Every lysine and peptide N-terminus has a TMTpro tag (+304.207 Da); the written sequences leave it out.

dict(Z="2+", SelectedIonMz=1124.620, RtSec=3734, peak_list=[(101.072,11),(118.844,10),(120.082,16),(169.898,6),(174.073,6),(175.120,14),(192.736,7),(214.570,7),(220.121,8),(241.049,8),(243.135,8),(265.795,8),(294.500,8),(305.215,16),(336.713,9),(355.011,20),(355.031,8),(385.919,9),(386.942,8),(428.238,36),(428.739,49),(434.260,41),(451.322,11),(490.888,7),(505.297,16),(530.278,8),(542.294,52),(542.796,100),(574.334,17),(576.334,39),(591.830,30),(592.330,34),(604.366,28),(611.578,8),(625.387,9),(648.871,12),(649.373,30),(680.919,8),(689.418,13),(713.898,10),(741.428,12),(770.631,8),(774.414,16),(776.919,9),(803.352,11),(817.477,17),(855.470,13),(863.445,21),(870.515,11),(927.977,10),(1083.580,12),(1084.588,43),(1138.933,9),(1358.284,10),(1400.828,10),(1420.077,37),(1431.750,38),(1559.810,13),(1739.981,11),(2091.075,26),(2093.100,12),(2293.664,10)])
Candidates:
1. EAAIQGSLASLEAEQASIR, 90%
Calculated mass: 2247.2031 Da | Share of listed intensity explained: 23% | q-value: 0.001 | From protein: FYVE and coiled-coil domain-containing protein 1 (Fyco1, Q8VDC1) | Position in protein: 617-635 | Species: Mus musculus | Measured neutral mass: 2247.225 Da
Labelled peaks: 101.072 immonium Q, 175.120 y1, 305.215 cleaved tag, 434.260 b1, 505.297 b2, 574.334 y5, 576.334 b3, 689.418 b4, 774.414 y7, 817.477 b5, 1431.750 y14, 1559.810 y15

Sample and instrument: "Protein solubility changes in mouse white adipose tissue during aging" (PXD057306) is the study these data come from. The sample analysed here came from Mus musculus. Digestion enzyme: trypsin. Peptides were fragmented with HCD and the spectra were recorded on Q Exactive HF.